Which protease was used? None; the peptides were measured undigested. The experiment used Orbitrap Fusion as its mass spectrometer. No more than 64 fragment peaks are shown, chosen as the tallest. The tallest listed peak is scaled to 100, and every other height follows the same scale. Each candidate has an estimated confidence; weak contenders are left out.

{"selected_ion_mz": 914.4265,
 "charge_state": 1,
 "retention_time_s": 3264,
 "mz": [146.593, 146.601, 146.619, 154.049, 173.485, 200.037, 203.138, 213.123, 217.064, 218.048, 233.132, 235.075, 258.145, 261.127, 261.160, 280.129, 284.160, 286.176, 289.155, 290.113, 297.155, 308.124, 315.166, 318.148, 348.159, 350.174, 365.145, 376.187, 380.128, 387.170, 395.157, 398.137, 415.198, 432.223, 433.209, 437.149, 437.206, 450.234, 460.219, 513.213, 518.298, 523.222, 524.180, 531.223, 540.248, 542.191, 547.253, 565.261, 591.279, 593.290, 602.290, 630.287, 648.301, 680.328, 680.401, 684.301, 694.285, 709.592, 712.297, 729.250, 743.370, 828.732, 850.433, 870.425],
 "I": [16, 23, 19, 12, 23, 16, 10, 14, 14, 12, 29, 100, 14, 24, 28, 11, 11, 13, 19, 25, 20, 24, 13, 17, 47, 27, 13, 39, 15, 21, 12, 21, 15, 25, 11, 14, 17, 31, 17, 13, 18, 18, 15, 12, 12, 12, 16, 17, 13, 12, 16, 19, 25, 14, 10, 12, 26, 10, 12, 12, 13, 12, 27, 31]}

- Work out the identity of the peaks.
  203.138: y_2; 258.145: b_3; 286.176: y_3-CH4SO; 297.155: b_4-H2O; 315.166: b_4; 350.174: y_3; 437.206: y_4; 460.219: b_5-H2O; 547.253: b_6-H2O; 565.261: b_6; 593.290: y_6-CH4SO; 648.301: b_7-CH4SO; 680.328: y_7-CH4SO; 684.301: a_7; 694.285: b_7-H2O; 712.297: b_7; 850.433: precursor-CH4SO

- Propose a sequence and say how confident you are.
  * GLSGYSM(+15.99)LA, very strong